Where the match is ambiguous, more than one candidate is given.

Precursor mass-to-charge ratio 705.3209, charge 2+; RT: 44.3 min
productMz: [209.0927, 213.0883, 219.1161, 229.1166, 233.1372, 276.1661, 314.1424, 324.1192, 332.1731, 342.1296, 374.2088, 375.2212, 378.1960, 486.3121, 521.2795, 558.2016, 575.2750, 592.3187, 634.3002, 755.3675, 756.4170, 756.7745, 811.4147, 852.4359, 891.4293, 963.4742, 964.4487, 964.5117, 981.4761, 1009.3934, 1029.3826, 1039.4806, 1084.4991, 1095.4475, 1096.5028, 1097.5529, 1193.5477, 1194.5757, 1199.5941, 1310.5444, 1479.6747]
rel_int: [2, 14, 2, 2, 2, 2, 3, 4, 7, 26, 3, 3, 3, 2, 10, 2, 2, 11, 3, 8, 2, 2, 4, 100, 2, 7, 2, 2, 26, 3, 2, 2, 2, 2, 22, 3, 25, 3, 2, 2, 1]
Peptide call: DTPDEPYAFQAR
Probability: 99%
Runners-up: nothing close
Mods: none
Chemical formula: C62H88N16O22
Calculated monoisotopic mass: 1408.6259 Da
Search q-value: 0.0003
Neutral mass: 1408.627 Da
Residues whose order the peaks leave open: D1-T2, Q10-R12
Ion assignments:
| m/z | ion |
|---|---|
| 852.4359 | y7+ |
| 981.4761 | y8+ |
| 342.1296 | int PDE |
| 1193.5477 | y10+ |
| 1096.5028 | y9+ |
| 213.0883 | int PD |
| 592.3187 | y5+ |
| 521.2795 | y4+ |
| 963.4742 | y8-H2O+ |
| 324.1192 | int PDE-H2O |
| 374.2088 | y3+ |
| 378.1960 | y6++ |
| 558.2016 | b5+ |
| 964.4487 | y8-NH3+ |

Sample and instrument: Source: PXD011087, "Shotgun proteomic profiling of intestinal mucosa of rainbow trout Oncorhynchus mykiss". Origin (species): Oncorhynchus mykiss. Experimental condition: material: posterior intestinal mucosa; treatment: Yersinia ruckeri biotype 2 (A7959-11) bath exposure; time: 3 days post exposure; extract: FASP tryptic digest. Proteins were subjected to digestion with trypsin. Acquired on TripleTOF 5600.